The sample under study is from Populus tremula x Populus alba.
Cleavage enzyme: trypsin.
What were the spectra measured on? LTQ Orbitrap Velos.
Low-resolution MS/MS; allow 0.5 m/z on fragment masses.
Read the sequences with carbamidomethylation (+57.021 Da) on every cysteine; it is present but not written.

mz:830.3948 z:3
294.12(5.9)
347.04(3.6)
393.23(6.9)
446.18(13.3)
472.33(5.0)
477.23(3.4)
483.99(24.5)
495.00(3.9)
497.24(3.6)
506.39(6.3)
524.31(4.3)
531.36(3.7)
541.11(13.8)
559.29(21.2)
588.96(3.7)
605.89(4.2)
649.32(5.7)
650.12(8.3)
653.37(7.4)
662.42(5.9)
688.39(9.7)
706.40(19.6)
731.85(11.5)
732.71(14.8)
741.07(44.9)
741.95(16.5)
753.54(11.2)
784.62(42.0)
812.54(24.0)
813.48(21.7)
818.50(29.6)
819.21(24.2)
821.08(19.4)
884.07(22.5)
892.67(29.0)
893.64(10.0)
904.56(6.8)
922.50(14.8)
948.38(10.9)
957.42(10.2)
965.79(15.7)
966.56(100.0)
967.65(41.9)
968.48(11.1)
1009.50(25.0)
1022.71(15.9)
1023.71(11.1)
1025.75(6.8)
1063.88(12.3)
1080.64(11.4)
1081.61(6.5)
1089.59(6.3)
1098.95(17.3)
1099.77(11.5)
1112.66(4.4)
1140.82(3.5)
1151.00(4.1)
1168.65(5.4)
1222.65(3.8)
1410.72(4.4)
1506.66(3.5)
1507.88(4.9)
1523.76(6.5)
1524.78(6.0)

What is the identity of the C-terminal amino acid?
The residue is lysine (K).

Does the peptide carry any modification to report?
No, none.

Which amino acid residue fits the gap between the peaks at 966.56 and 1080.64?
For a gap of 114.08, the match is asparagine (N), with residue mass 114.04.

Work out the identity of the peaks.
294.12 y2; 347.04 b4; 393.23 y3; 446.18 b5; 483.99 y8++; 506.39 y4; 531.36 a6; 559.29 b6; 688.39 b7-H2O; 706.40 b7; 731.85 y13-H2O++; 741.07 y13++; 753.54 b15-H2O++; 784.62 y14++; 892.67 y16++; 922.50 b9; 957.42 y17-NH3++ or y17-H2O++; 965.79 y17++; 966.56 y8; 967.65 y8 M+1; 1009.50 b10; 1022.71 y18++; 1080.64 y9; 1081.61 y9 M+1; 1089.59 b21-H2O++; 1098.95 b21++; 1506.66 b15-NH3; 1523.76 b15; 1524.78 b15 M+1

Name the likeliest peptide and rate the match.
1) SSGDVLFDTSPDTSNPDTFLVFK - 0.99

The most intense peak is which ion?
Ion: y8. m/z: 966.56. Corresponds to the last 8 residues (PDTFLVFK), charge 1+.

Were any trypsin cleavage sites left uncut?
No site was missed.

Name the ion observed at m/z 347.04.
m/z 347.04 is labelled b4, which refers to the first 4 residues (SSGD), charge 1+.